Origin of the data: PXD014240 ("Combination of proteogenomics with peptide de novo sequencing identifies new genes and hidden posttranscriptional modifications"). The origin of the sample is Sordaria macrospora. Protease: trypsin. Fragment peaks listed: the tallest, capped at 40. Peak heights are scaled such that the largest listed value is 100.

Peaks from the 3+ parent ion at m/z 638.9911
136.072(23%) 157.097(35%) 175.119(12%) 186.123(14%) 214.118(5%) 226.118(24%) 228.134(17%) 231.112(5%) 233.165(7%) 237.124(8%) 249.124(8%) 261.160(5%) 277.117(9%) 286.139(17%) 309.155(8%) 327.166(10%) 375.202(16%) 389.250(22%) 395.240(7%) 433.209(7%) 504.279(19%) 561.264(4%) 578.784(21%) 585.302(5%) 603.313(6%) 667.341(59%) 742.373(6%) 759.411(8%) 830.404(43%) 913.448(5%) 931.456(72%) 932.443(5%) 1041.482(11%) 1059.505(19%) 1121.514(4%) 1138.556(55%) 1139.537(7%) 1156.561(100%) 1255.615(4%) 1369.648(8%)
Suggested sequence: GVEFINVPQTYYDTIR (high, 99%)
Modified residues: none; Monoisotopic mass: 1913.9523 Da; Precursor error: -0.4 ppm; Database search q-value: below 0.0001; Protein match: 4-hydroxyphenylpyruvate dioxygenase (SMACR_02511, A0A8S8ZMY4); Species: Sordaria macrospora; Measured neutral mass: 1913.951 Da; Residues whose order the peaks leave open: G1-V2, I5-N6, T14-I15
Peak assignments:
mz,ion
175.119,y1
389.250,y3
504.279,y4
667.341,y5
830.404,y6
931.456,y7
1059.505,y8
1156.561,y9
578.784,y9²⁺
1255.615,y10
157.097,b2
286.139,b3
433.209,b4
759.411,b7
186.123,y3-H2O²⁺
913.448,y7-H2O
1138.556,y9-H2O
1139.537,y9-NH3
742.373,b7-NH3
214.118,NV internal
226.118,PQ internal
228.134,IN internal
233.165,FI-CO internal
249.124,EF-CO internal
261.160,FI internal
277.117,EF internal
309.155,PQT-H2O internal
327.166,PQT internal
375.202,FIN internal